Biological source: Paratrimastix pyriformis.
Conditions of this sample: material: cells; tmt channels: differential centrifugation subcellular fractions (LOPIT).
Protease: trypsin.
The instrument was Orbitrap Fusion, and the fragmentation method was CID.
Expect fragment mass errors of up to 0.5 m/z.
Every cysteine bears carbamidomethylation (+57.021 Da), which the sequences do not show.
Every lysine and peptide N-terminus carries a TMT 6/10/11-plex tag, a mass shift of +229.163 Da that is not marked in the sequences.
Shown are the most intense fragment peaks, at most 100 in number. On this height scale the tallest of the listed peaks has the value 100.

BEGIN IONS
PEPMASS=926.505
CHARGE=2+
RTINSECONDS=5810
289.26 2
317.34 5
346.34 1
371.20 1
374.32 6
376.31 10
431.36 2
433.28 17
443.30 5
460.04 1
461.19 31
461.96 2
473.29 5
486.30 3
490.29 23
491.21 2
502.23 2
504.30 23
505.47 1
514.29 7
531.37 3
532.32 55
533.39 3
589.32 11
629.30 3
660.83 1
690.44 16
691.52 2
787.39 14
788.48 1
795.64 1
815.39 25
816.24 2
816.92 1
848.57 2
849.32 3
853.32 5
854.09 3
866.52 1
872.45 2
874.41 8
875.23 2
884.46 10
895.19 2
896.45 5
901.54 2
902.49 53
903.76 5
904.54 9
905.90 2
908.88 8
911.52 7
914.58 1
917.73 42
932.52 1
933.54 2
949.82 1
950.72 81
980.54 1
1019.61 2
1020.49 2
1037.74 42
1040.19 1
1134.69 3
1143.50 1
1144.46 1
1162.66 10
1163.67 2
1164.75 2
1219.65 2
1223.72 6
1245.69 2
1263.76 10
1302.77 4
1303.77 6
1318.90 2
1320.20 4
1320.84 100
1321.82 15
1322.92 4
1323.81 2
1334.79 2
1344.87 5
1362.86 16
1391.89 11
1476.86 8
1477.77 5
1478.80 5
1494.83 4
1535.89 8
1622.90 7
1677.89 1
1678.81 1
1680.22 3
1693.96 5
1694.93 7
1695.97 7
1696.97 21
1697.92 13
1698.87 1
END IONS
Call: SGSAPWSPYTVNK
Conf.: near certain, 99%
Formula: C79[13C]8H132N18[15N]2O24
Calculated mass: 1850.9932 Da
Matched intensity: 80%
Backbone bonds with an ion: 11 of 12
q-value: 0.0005
Termini: one end was not made by the enzyme
Residues whose order the peaks leave open: P8-Y9
Matched peaks: y1 376.31, y2 490.29, y3 589.32, y4 690.44, y6 950.72, y7 1037.74, y8 1223.72, y9 1320.84, y10 1391.89, y11 1478.80, y12 1535.89, b1 317.34, b2 374.32, b3 461.19, b4 532.32, b5 629.30, b6 815.39, b7 902.49, b9 1162.66, b10 1263.76, b11 1362.86, b12 1476.86, y2-17 473.29, y6-17 933.54, y7-18 1019.61, y9-18 1302.77, y9-17 1303.77, b3-18 443.30, b4-18 514.29, b7-18 884.46, b10-18 1245.69, b11-18 1344.87, a3 433.28, a4 504.30, a6 787.39, a7 874.41, a9 1134.69, prec-18^2 917.73, y2 M+1 491.21, b4 M+1 533.39, y4 M+1 691.52, b6 M+1 816.24, b9 M+1 1163.67, y9 M+1 1321.82, b12 M+1 1477.77